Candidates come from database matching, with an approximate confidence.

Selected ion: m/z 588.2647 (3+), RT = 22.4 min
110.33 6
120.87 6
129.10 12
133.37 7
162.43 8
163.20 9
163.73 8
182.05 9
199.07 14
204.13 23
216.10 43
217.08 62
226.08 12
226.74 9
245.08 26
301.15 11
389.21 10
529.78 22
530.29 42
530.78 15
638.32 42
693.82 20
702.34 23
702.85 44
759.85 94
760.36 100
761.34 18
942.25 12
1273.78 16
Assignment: N(+0.98)EDETDRPSLESANGK (confidence 0.90)
Mods: deamidation on N1; Mass error: +3.9 ppm; From protein: ADP-ribosylation factor-like protein 13B (ARL13B, Q3SXY8); Taxon: Homo sapiens; Order not fixed by the main ion series: N1-E2, E4-D6, R7-S12, A13-N14, G15-K16
Interpreted peaks: 204.13 y2+ | 389.21 y4+ | 529.78 y10++ | 702.34 y13++ | 759.85 y14++ | 245.08 b2+ | 129.10 y1-H2O+ | 301.15 y3-NH3+ | 693.82 y13-NH3++ | 217.08 a2+ | 760.36 y14++ isotope

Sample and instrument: The sample was obtained from Homo sapiens. Proteolysis: trypsin. The peptide ions were fragmented by HCD.